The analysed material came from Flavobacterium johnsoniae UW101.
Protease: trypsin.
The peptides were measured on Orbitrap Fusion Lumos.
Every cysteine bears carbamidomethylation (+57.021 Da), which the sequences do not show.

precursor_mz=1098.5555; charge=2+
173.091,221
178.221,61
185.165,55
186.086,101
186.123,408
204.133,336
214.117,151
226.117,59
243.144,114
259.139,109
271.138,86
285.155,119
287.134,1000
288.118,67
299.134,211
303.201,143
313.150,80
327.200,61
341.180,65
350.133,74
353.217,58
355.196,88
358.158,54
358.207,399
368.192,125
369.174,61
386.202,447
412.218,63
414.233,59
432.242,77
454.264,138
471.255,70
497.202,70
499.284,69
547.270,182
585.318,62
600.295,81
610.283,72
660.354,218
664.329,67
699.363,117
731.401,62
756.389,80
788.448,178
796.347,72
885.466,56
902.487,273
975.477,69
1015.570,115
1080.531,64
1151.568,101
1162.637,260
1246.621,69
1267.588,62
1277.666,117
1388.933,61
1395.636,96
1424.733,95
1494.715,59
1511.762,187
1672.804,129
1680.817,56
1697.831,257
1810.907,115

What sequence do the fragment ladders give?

The precursor's neutral mass is 2195.096 Da, given m/z 1098.5555 and charge 2+.

y ions, from the C-terminus, starting at water plus a proton (19.018):
y2 204.133: +185.115 = tentatively G + K, order unknown
y3 303.201: +99.068 = V
y4 432.242: +129.041 = E
y5 547.270: +115.028 = D
y6 660.354: +113.084 = L/I
y7 788.448: +128.094 = K
y8 902.487: +114.039 = N
y9 1015.570: +113.083 = L/I
y10 1162.637: +147.067 = F
y11 1277.666: +115.029 = D
y12 1424.733: +147.067 = F
y13 1511.762: +87.029 = S
y(n) 1697.831: +186.069 = tentatively W, or A + D, or E + G, order unknown
y(n) 1810.907: +113.076 = L/I
End of the y ladder to MH+: 385.20 = an unresolved gap

b series, reading in from the N-terminus, initial value a proton (1.007):
b2 173.091: +172.084 = tentatively A + T, order unknown
b3 287.134: +114.043 = N
b4 386.202: +99.068 = V
b5 499.284: +113.082 = L/I

Together the steps give <gap 172.084>NVL<gap 186.069>SFDFLNKLDEV<gap 185.115>, with each open stretch written as its mass. Any L could be I.

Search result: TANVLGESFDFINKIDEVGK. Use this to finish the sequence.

TA accounts for the 172.084 gap (calc. 172.085).
GE accounts for the 186.069 gap (calc. 186.064).
GK accounts for the 185.115 gap (calc. 185.116).
The whole peptide comes to 2195.111 Da, against 2195.096 measured.

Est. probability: 99%
Fragment assignments:
- b3, 287.134
- b4, 386.202
- y2-18, 186.123
- a4, 358.207
- y2, 204.133
- y8, 902.487
- y10, 1162.637
- y15, 1697.831
- b2, 173.091
- y6, 660.354
- y13, 1511.762
- y5, 547.270
- y7, 788.448
- internal NV, 214.117
- y3, 303.201
- b4-18, 368.192
- internal ANV, 285.155
- y11, 1277.666
- y16, 1810.907
- y9, 1015.570
- internal NK, 243.144
- a3, 259.139
- internal AN, 186.086
- y12, 1424.733
- y13^2+, 756.389
- y4, 432.242
- internal SFD, 350.133
- internal SFDF, 497.202
- internal NKID, 471.255
- b5, 499.284
- internal NVL, 327.200
- b4-17, 369.174
- y4-18, 414.233
- y8-17, 885.466
- y15-17, 1680.817
- internal IDE, 358.158